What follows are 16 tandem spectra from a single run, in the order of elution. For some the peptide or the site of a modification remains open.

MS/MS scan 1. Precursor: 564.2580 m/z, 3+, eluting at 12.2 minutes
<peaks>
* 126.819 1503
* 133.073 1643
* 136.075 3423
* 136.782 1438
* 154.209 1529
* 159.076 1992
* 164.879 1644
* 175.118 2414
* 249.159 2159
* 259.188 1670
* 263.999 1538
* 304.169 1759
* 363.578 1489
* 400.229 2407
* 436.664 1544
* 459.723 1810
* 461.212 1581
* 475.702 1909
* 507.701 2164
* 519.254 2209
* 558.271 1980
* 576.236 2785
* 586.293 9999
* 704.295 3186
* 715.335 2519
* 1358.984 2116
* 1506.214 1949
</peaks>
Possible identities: unassigned

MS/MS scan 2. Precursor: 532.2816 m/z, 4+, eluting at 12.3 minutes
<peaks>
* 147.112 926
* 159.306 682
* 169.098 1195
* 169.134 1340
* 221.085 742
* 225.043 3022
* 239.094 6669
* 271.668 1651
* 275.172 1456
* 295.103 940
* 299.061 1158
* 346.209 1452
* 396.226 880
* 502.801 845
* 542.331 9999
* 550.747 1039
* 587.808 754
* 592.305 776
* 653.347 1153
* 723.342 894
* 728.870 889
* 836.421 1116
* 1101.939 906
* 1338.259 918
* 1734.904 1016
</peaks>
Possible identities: unknown

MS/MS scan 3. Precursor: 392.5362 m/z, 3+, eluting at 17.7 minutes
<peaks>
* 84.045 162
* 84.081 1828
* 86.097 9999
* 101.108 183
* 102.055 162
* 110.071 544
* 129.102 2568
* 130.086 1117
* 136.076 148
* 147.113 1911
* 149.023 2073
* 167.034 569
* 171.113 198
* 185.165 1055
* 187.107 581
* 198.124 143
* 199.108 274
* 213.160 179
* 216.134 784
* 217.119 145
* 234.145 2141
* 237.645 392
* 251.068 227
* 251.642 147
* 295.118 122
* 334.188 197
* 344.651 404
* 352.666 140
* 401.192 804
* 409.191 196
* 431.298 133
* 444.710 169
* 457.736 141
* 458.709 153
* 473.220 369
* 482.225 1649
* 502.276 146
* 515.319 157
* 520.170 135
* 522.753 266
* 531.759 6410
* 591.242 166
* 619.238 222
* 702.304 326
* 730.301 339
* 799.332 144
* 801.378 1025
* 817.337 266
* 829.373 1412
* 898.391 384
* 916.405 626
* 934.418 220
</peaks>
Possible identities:
1) DMAEAIGIDLK: 30%
Peak labels:
| m/z | ion |
|---|---|
| 84.05 | immonium E-H2O |
| 84.08 | immonium K-NH3 |
| 86.10 | immonium L/I |
| 101.11 | immonium K |
| 102.06 | immonium E |
| 129.10 | y1-H2O |
| 130.09 | y1-NH3 |
| 147.11 | y1 |
| 801.38 | b8 |
| 898.39 | b9-H2O |
| 916.41 | b9 |

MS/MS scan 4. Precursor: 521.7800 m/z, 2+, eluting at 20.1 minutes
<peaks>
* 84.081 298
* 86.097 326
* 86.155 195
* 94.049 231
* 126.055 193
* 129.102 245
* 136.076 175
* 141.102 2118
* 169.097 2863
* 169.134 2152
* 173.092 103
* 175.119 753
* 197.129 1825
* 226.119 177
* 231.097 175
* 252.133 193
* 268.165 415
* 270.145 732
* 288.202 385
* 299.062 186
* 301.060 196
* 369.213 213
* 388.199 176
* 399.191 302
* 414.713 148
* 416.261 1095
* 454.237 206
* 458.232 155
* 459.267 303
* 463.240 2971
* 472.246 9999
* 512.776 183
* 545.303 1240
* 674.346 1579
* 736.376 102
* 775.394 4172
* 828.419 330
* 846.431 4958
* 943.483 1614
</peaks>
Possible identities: no confident match

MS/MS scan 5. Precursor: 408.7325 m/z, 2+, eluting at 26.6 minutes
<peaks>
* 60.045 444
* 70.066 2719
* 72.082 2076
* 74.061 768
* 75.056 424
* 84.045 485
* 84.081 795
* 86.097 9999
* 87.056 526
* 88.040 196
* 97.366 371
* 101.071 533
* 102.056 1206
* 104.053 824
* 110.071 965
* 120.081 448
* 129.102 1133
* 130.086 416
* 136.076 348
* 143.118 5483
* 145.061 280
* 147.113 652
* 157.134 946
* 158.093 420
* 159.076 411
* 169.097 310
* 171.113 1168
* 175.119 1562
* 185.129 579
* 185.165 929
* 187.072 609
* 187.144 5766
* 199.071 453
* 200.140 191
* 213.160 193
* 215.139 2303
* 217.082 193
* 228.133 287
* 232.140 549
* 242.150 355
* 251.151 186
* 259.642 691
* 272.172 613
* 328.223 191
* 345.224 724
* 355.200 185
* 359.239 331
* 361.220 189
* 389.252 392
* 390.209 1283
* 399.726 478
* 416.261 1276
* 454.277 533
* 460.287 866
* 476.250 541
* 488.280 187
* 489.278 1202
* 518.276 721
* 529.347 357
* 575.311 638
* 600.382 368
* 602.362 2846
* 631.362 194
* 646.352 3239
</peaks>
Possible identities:
1) ESALAIGR: 90%
Calculated monoisotopic mass: 815.4501 Da
Intensity explained: 28%
Peak labels:
| m/z | ion |
|---|---|
| 60.05 | immonium S |
| 84.05 | immonium E-H2O |
| 86.10 | immonium L/I |
| 102.06 | a1 |
| 158.09 | y1-NH3 |
| 175.12 | y1 |
| 199.07 | b2-H2O |
| 217.08 | b2 |
| 232.14 | y2 |
| 242.15 | internal AIG |
| 345.22 | y3 |
| 399.73 | precursor-H2O++ |
| 416.26 | y4 |
| 529.35 | y5 |
| 600.38 | y6 |

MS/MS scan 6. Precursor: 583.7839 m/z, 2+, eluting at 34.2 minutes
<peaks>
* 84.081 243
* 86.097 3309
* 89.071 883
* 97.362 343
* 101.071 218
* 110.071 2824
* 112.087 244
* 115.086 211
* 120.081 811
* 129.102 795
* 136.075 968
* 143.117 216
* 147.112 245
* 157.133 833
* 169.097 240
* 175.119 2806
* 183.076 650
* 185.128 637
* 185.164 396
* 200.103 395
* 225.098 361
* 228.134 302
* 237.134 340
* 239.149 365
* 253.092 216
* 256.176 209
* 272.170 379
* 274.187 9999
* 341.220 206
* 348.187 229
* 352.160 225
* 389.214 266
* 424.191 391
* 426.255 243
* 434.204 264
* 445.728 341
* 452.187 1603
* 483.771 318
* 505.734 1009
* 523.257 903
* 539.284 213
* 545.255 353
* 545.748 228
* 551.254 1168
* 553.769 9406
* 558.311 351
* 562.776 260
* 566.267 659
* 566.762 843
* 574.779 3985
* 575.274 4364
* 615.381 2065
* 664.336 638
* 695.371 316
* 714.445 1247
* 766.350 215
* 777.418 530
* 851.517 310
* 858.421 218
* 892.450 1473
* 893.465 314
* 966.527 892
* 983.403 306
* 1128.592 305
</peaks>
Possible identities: unassigned

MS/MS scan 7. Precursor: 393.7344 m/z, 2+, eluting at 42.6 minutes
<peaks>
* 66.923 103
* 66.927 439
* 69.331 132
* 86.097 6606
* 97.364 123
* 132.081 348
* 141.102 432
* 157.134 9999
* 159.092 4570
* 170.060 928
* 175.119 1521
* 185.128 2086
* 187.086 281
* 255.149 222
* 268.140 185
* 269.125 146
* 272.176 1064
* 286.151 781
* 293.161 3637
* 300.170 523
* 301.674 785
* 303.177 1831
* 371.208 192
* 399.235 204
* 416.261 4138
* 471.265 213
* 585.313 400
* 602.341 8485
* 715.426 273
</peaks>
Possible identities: no peptide assigned

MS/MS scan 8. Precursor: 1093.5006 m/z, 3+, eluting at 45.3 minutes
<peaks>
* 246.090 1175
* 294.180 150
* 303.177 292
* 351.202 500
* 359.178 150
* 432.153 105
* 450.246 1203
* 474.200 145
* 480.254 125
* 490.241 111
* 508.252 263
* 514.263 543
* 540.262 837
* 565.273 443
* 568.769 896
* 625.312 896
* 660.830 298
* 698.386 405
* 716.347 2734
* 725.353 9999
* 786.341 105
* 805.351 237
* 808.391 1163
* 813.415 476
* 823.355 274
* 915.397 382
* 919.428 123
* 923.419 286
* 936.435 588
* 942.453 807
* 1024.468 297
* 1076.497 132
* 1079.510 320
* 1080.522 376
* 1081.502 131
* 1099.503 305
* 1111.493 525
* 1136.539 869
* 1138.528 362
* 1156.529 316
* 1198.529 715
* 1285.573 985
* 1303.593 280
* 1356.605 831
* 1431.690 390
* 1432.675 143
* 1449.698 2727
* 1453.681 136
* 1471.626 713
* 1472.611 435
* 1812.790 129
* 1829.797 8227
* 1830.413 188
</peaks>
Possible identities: unidentified

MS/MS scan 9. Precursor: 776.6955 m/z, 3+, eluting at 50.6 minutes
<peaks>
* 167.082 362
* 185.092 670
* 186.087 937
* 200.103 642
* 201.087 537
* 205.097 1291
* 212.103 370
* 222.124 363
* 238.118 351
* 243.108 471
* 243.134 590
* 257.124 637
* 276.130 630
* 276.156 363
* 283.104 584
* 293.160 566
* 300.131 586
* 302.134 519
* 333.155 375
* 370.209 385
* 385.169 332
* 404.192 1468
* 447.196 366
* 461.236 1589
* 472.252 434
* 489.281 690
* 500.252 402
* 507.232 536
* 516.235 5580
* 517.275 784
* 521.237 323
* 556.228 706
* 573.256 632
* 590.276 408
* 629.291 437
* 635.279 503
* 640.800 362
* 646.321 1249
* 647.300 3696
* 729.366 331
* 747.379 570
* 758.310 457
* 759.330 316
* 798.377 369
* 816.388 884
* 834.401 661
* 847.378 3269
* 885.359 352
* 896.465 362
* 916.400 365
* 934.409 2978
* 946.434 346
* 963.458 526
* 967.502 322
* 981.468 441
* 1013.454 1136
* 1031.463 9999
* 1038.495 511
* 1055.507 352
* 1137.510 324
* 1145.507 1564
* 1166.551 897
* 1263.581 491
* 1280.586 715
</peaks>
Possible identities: not identified

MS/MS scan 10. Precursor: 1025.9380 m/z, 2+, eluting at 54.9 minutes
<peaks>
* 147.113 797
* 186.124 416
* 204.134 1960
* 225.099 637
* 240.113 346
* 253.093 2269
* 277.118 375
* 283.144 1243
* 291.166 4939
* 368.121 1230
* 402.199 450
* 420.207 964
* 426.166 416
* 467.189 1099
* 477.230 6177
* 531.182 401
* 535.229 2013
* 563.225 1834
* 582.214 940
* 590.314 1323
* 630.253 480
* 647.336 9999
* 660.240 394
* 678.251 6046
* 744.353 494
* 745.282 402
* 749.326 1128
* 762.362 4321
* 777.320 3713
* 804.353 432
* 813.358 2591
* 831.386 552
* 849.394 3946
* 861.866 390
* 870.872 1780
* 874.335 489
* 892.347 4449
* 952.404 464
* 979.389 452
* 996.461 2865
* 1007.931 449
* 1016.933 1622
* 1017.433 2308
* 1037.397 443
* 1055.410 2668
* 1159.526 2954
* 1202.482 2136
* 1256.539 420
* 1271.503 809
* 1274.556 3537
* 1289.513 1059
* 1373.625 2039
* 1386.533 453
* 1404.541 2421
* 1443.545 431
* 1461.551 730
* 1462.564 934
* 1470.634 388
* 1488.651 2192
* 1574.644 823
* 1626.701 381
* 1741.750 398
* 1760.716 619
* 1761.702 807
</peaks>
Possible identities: unidentified

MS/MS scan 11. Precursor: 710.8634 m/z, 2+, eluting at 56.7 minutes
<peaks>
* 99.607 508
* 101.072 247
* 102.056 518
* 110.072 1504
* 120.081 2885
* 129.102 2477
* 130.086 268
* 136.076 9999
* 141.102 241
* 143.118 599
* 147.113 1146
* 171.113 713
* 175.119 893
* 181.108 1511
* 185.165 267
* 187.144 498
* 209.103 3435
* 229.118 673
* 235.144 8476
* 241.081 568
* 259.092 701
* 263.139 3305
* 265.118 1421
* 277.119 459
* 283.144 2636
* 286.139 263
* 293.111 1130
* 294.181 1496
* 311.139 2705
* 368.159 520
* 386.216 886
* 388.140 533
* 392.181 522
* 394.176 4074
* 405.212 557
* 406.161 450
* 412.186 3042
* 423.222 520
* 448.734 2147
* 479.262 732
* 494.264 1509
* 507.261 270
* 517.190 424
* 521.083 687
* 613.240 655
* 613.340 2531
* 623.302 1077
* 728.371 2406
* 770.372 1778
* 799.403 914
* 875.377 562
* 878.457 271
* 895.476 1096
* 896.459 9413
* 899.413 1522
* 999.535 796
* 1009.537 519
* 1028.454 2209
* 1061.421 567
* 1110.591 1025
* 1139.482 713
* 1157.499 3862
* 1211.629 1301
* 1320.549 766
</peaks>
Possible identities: no confident match

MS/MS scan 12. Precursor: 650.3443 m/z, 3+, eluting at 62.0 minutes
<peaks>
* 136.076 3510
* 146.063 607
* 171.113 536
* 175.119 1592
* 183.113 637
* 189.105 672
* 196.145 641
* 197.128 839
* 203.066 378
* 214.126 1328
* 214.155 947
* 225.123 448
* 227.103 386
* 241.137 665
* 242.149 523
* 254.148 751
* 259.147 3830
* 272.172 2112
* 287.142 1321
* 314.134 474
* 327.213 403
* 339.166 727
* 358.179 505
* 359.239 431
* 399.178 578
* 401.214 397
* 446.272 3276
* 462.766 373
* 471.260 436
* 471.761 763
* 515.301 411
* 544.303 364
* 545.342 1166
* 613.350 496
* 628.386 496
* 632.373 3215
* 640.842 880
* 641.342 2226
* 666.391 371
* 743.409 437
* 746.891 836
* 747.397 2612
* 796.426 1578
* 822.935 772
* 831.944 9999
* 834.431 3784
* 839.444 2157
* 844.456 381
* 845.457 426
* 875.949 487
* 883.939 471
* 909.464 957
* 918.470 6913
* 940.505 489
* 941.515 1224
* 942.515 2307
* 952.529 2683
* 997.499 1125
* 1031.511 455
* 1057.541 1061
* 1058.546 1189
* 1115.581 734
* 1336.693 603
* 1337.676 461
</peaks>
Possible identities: no reliable match

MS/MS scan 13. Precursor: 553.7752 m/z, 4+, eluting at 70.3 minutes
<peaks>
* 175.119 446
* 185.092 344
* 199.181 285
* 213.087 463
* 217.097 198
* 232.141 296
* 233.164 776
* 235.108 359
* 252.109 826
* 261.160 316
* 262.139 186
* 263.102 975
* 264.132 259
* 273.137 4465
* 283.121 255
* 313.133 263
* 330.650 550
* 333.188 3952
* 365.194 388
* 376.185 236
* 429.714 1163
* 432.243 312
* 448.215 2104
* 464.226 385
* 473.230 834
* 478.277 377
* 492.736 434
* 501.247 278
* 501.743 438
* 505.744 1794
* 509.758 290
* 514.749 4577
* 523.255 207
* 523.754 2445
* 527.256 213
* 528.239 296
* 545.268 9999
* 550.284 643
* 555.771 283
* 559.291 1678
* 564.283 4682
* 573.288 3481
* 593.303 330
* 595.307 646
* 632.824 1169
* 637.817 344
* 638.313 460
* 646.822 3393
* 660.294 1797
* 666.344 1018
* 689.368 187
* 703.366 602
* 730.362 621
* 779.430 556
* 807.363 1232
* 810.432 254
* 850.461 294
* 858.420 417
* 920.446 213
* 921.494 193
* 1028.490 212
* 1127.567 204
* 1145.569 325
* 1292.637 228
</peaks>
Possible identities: unidentified

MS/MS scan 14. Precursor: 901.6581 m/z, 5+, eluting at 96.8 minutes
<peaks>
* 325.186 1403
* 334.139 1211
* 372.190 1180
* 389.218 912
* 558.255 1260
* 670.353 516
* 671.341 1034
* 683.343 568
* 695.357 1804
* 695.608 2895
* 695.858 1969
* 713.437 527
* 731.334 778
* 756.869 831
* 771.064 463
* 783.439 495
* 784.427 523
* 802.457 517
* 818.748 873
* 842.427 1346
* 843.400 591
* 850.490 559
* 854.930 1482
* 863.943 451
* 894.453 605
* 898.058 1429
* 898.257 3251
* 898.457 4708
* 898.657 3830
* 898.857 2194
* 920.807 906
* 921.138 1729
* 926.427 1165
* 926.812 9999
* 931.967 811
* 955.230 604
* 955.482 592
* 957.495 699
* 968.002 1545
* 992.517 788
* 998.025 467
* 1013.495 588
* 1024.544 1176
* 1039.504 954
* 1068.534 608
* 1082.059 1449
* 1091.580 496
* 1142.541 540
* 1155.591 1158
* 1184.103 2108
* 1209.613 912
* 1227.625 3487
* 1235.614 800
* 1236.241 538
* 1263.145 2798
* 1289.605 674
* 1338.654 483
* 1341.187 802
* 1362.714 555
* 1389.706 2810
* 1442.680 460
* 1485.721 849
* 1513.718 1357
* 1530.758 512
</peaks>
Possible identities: none found

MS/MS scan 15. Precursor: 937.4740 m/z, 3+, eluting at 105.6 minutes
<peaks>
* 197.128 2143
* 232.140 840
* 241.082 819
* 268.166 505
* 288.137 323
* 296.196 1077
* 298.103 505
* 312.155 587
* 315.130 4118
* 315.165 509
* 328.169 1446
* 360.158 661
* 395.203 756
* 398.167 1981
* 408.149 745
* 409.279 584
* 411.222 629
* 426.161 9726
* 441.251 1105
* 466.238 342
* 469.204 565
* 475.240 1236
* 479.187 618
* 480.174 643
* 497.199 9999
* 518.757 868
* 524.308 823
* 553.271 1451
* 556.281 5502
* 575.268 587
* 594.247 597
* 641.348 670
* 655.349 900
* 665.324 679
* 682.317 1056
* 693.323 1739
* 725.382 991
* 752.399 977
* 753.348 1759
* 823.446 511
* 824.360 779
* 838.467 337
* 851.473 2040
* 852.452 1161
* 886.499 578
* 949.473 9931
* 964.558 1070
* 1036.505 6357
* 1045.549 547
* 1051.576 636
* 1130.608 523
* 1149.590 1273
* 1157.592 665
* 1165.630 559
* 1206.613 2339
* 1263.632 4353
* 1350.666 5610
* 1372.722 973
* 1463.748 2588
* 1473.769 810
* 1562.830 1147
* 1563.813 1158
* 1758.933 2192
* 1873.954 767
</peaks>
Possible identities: no peptide assigned

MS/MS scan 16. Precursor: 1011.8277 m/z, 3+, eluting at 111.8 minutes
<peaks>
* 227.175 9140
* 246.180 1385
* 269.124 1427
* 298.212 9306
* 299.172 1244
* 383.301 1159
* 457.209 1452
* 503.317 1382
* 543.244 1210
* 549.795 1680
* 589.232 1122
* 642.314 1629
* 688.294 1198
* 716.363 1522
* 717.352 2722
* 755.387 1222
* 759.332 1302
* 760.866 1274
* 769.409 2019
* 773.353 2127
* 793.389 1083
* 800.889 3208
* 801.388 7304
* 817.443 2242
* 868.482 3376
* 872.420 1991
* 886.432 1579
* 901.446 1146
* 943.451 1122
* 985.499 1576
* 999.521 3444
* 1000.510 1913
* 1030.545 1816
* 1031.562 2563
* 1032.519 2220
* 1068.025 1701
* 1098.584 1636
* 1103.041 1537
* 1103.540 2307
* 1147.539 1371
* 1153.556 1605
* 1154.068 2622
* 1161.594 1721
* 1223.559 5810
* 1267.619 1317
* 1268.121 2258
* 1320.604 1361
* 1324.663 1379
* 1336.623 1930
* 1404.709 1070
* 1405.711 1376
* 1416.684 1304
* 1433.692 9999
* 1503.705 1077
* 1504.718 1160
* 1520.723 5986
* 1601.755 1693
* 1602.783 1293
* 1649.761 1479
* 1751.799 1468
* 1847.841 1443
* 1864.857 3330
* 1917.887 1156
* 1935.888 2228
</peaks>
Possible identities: no peptide assigned

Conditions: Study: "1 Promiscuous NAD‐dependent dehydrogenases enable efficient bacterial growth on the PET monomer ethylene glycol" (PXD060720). The sample is from Paracoccus denitrificans SD1. Recorded for this sample: material: cells. The enzyme used for digestion was trypsin. Acquisition: HCD on Orbitrap Exploris 480.